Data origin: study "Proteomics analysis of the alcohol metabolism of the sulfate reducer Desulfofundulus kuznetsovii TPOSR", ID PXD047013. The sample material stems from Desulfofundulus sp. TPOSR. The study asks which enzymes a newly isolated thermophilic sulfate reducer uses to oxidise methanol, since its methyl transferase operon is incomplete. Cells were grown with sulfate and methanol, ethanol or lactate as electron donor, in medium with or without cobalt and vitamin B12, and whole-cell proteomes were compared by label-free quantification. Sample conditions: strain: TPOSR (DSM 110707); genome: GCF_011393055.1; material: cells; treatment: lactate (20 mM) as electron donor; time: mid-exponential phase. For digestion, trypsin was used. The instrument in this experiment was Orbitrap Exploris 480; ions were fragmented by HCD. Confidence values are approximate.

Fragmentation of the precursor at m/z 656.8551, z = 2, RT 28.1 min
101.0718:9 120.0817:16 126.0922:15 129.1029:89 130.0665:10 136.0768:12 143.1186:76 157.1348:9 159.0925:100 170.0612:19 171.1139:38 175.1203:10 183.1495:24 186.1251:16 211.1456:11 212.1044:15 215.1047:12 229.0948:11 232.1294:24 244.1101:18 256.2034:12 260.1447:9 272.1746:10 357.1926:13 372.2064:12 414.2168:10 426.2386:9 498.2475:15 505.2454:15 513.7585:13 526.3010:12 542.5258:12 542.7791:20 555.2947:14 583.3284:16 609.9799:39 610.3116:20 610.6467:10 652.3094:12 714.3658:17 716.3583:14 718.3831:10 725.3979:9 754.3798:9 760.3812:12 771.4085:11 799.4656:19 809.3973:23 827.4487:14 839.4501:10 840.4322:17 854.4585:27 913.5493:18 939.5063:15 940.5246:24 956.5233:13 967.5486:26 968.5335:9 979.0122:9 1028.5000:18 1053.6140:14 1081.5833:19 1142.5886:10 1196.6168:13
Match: GLWGKPTNINNV
ID confidence: 0.80
Next best: GLWGKPTNLNNV (0.20)
Leucine and isoleucine cannot be told apart here.
Measured neutral mass: 1311.696 Da
Ion assignments (best match):
143.1186: a2
159.0925: immonium W
171.1139: b2
215.1047: y2-NH3
232.1294: y2
357.1926: b3
372.2064: internal WGK
414.2168: b4
426.2386: internal PTNI
754.3798: y7-NH3
771.4085: y7
854.4585: b8
939.5063: y9-NH3
956.5233: y9
967.5486: b9
1081.5833: b10
1142.5886: y10